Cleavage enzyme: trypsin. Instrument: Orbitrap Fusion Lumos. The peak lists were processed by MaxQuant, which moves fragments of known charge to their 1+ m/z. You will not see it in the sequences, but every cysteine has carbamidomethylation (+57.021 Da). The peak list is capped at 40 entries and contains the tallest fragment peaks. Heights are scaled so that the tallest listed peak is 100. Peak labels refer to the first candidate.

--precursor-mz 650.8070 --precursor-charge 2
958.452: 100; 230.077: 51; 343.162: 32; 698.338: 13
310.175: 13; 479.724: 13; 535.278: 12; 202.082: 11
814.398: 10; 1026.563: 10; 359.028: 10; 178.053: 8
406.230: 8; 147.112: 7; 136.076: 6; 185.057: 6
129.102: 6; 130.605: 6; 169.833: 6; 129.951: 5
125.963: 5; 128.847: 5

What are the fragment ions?
147.11 y1 +K, 406.23 y4 +TSA, 535.28 y5 +E, 698.34 y6 +Y, 958.45 y8 +PY, 479.72 y8^2, 230.08 b2 +ND, 343.16 b3 +I, 129.10 y1-H2O, 202.08 a2, 136.08 immonium Y

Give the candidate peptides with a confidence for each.
1. NDIPYYETSAK 99%

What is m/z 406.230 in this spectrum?
The peak at m/z 406.230 is the ion y4, which here means the last 4 residues (TSAK), charge 1+.

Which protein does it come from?
Ras-related protein Rab7 (Rab7, O76742), residues 147 to 157.

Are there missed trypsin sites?
No missed sites.

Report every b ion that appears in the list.
b2 and b3.